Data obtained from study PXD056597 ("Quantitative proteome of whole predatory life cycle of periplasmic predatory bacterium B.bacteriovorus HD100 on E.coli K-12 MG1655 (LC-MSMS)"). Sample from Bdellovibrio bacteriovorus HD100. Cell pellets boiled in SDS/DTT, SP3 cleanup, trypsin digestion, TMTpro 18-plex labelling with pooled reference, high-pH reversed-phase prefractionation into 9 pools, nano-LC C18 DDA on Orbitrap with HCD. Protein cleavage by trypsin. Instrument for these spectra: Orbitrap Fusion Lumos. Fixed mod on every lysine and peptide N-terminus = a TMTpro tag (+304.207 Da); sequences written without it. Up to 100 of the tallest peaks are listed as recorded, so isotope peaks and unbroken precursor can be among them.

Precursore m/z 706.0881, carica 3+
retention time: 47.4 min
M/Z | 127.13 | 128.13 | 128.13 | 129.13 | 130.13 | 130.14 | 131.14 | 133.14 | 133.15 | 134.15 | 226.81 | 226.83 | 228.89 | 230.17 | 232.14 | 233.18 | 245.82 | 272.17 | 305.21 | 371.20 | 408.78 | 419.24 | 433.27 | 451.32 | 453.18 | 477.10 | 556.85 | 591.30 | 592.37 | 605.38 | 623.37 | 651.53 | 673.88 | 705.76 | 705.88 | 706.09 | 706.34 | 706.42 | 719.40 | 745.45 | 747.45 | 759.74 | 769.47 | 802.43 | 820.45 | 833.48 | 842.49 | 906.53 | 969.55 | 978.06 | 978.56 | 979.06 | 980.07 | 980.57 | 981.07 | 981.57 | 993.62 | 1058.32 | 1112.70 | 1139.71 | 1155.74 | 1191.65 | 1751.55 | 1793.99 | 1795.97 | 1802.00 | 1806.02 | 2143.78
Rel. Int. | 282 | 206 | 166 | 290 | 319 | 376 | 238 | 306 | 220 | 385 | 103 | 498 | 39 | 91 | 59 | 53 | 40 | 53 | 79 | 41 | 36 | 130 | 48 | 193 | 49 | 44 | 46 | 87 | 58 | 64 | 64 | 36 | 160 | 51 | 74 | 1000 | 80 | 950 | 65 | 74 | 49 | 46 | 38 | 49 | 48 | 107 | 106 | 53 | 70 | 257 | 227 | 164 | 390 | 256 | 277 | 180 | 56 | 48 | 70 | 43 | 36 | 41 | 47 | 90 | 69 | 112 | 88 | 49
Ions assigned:
precursor+++: 706.09
precursor+++ iso1: 706.42
reporter ion: 134.15
reporter ion: 130.14
reporter ion: 130.13
reporter ion: 133.14
reporter ion: 129.13
reporter ion: 127.13
reporter ion: 131.14
reporter ion: 133.15
reporter ion: 128.13
y1: 451.32
reporter ion: 128.13
b13++: 833.48
y12++: 842.49
intact tag: 305.21
y5: 1112.70
b6: 719.40
y3: 623.37
y6++: 592.37
b11++: 747.45
b2: 433.27
b7: 820.45
y5++: 556.85
y10-H2O++: 769.47
Call: GAGASATLAGKGDK
Reliability: 99%
Lower-ranked matches: none
PTMs: only the fixed ones
Calculated monoisotopic mass: 2115.2470 Da
Error: -2.1 ppm
Intensity explained: 56%
Backbone bonds with an ion: 7 of 13
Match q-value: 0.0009
Protein match: Large ribosomal subunit protein uL2 (rplB, Q6MJ17)
Species: Bdellovibrio bacteriovorus
Neutral mass: 2115.242 Da
Order taken from the database: G1-A2, G3-A6, G10-K11, G12-D13